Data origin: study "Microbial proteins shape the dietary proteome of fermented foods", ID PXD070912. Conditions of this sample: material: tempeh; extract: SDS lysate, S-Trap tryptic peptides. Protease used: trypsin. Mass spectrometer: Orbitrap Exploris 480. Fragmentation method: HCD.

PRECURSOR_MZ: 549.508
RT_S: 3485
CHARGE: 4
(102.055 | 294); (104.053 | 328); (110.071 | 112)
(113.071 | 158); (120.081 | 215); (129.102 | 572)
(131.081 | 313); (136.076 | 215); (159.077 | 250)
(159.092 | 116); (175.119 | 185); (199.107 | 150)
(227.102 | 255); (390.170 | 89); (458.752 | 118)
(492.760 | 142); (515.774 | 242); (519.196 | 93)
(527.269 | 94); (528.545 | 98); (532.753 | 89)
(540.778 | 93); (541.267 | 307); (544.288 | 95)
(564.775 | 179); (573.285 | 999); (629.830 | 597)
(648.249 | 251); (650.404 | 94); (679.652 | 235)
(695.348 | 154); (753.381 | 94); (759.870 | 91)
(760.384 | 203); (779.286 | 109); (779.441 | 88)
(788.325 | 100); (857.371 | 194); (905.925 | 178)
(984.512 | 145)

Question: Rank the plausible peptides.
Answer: GTPEYEEMIN(deam)NHEKAYLR - 0.90 or GTPEYEEMINN(deam)HEKAYLR - 0.05

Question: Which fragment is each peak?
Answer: 573.29 [y9(2+)], 629.83 [y10(2+)], 104.05 [M immonium], 131.08 [a2], 102.06 [E immonium], 227.10 [PE internal], 648.25 [PEYEE internal], 159.08 [b2], 515.77 [y8(2+)], 679.65 [y16(3+)], 136.08 [Y immonium], 175.12 [y1], 564.78 [y9-17(2+)], 905.93 [y14(2+)], 695.35 [y11(2+)], 199.11 [TP internal], 458.75 [y7(2+)], 110.07 [H immonium], 779.29 [PEYEEM internal], 650.40 [y5], 759.87 [y12(2+)], 779.44 [y6]